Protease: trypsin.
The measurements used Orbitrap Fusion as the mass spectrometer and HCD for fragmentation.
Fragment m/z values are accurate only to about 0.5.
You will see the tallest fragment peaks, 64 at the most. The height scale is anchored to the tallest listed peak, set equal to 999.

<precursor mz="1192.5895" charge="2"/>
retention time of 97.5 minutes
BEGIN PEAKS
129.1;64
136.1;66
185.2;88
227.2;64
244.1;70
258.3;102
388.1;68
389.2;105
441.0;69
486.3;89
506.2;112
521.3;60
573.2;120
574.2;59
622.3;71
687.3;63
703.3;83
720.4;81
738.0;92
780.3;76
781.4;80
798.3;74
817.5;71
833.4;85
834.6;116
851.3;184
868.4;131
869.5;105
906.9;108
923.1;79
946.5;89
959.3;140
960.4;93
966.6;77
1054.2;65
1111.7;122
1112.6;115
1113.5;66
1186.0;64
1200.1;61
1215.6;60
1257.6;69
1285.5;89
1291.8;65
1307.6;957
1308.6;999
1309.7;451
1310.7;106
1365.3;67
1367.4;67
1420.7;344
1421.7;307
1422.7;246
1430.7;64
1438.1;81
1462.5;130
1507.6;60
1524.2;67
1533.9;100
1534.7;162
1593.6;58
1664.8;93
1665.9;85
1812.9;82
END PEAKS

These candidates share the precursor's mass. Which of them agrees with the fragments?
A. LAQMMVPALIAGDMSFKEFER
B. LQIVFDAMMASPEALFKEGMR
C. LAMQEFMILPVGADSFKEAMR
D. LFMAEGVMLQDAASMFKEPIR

Answer: C, LAMQEFMILPVGADSFKEAMR.

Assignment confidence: secure
Fragment annotation: 1307.6 is y(12)+ | 1420.7 is y(13)+ | 1421.7 is y(13)+ M+1 | 851.3 is b(7)+ | 868.4 is y(7)+ | 1111.7 is y(10)+ | 573.2 is b(5)+ | 506.2 is y(4)+ | 906.9 is y(16)++ | 1533.9 is y(14)+ | 1664.8 is y(15)+ | 946.5 is b(8)-H2O+ | 185.2 is b(2)+ | 833.4 is b(7)-H2O+ | 1665.9 is y(15)+ M+1 | 703.3 is b(6)-NH3+ | 720.4 is b(6)+ | 781.4 is y(6)+ | 574.2 is b(5)+ M+1